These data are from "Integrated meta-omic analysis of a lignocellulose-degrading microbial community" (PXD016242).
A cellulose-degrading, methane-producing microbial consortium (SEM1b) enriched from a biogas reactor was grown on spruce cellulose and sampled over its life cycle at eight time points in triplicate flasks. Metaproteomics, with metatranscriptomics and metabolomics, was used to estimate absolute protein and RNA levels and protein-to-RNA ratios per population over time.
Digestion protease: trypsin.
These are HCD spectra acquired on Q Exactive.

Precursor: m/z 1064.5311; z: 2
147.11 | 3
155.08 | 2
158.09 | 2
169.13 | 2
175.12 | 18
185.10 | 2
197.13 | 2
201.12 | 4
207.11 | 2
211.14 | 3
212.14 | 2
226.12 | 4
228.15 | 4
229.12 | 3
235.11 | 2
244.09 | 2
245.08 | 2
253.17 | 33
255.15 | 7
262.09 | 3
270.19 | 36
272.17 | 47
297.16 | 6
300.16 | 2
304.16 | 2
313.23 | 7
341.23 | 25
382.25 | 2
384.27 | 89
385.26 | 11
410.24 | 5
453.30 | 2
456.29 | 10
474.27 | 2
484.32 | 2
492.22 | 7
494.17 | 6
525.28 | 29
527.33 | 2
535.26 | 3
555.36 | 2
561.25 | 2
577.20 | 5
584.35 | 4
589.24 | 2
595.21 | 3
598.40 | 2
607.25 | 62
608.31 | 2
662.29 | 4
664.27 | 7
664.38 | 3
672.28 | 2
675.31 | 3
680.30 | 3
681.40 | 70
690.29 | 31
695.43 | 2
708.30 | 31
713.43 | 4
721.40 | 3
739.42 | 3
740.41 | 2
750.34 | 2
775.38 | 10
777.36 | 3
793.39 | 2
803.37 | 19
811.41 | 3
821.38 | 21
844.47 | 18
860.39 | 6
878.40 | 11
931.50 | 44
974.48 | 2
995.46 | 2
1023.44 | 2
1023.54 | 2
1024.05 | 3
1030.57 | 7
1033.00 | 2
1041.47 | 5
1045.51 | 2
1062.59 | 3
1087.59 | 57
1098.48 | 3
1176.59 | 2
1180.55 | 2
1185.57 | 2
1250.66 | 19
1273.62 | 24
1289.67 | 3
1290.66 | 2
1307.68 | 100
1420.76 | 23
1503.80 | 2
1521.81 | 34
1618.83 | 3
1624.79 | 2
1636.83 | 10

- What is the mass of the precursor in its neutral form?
  2127.048 Da, found by subtracting 1.00728 from the m/z and multiplying the difference by 2.

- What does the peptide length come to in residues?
  The peptide has 20 residues.

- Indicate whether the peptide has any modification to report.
  Yes, this peptide has trioxidation on C4.

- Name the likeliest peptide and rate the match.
  IRAC(+47.98)DTLGYGVSYPGAALPR
Posterior probability: 90%

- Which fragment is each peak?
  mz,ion
175.12,y1
272.17,y2
385.26,y3
456.29,y4
527.33,y5
584.35,y6
681.40,y7
844.47,y8
931.50,y9
1030.57,y10
1087.59,y11
1250.66,y12
1307.68,y13
1420.76,y14
1521.81,y15
1636.83,y16
270.19,b2
341.23,b3
492.22,b4
607.25,b5
708.30,b6
821.38,b7
878.40,b8
1041.47,b9
1098.48,b10
158.09,y1-NH3
255.15,y2-NH3
664.38,y7-NH3
1289.67,y13-H2O
1290.66,y13-NH3
1503.80,y15-H2O
1618.83,y16-H2O
253.17,b2-NH3
589.24,b5-H2O
690.29,b6-H2O
803.37,b7-H2O
860.39,b8-H2O
313.23,a3
680.30,a6
793.39,a7
155.08,internal-PG
211.14,internal-LP
226.12,internal-PGA
228.15,internal-RA
297.16,internal-PGAA
410.24,internal-PGAAL
494.17,internal-RAC(+47.98)D

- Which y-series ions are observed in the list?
  y1, y2, y3, y4, y5, y6, y7, y8, y9, y10, y11, y12, y13, y14, y15 and y16.

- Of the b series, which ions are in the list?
  b2, b3, b4, b5, b6, b7, b8, b9 and b10.

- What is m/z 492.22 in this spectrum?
  That peak, m/z 492.22, is b4: the first 4 residues (IRAC), charge 1+.